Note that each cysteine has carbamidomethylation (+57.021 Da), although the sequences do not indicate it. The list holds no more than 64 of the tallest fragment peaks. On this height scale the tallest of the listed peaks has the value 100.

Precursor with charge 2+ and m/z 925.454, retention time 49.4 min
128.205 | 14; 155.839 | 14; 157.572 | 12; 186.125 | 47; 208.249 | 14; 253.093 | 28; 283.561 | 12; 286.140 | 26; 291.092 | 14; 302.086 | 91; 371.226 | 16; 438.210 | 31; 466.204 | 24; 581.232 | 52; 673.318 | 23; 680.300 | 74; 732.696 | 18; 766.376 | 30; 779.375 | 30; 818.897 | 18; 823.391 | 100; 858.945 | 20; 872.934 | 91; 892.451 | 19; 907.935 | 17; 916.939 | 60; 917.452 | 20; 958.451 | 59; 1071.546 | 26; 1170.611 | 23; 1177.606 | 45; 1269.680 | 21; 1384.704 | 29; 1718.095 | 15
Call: NVDHDVVIREPQENVS, high
PTMs: none
Protein match: 4'-phosphopantetheinyl transferase domain protein (At2g02770, F4IRA7)
Location: 268-283
Residues whose order the peaks leave open: N1-V2, D3-H4, R9-E10, P11-E13
Ions assigned: 186.125 a2 | 253.093 int(DH) | 438.210 b8-NH3++ | 466.204 b4 | 581.232 b5 | 673.318 y6 | 680.300 b6 | 766.376 b13++ | 779.375 b7 | 818.897 y14++ | 823.391 b14++ | 872.934 b15++ | 892.451 b8 | 916.939 precursor-NH3++ | 958.451 y8 | 1071.546 y9 | 1170.611 y10 | 1177.606 b10 | 1269.680 y11 | 1384.704 y12

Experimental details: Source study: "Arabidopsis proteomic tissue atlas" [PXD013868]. Sample from Arabidopsis thaliana. Experimental condition: strain: Columbia-0; genotype: wild type. Proteins were digested with trypsin. Measured on Q Exactive HF (HCD).